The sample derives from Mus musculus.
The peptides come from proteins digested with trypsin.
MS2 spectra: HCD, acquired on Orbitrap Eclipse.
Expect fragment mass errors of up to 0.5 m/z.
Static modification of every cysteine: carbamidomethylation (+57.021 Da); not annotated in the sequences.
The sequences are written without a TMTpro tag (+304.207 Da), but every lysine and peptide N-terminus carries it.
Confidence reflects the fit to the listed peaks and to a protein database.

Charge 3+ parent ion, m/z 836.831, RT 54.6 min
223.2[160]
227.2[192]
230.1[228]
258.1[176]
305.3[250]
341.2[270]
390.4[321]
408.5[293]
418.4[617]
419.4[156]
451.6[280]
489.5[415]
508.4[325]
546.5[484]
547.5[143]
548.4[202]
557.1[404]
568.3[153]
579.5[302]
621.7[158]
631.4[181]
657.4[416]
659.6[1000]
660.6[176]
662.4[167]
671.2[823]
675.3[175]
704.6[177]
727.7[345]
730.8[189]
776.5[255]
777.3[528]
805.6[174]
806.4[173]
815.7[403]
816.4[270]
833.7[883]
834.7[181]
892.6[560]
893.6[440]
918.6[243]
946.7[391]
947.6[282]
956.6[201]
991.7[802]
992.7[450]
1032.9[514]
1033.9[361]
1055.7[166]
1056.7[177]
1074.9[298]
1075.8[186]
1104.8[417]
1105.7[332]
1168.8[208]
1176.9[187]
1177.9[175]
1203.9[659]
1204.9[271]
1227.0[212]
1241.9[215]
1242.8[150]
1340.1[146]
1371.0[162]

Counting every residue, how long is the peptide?
It contains 18 residues.

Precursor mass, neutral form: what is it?
2507.471 Da; that is (m/z − 1.00728) times 3.

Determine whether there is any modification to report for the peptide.
None.

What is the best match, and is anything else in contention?
LQLPENLNIHPVGSLAGK
How sure: firm, 99%
Other possibilities: none in contention

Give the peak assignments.
390.4 is a1 | 418.4 is b1 | 419.4 is b1 isotope | 451.6 is y1 | 508.4 is y2 | 546.5 is b2 | 547.5 is b2 isotope | 579.5 is y3 | 659.6 is b3 | 660.6 is b3 isotope | 918.6 is y7-NH3 | 956.6 is b15-H2O++ | 1032.9 is y8 | 1033.9 is y8 isotope

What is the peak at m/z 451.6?
The signal at m/z 451.6 is annotated y1: the last residue (K), charge 1+.

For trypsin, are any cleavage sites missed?
It has none.

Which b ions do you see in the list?
b1, b2 and b3.

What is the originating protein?
Ankyrin repeat and SOCS box protein 6 (Asb6, Q91ZU1), residues 338 to 355.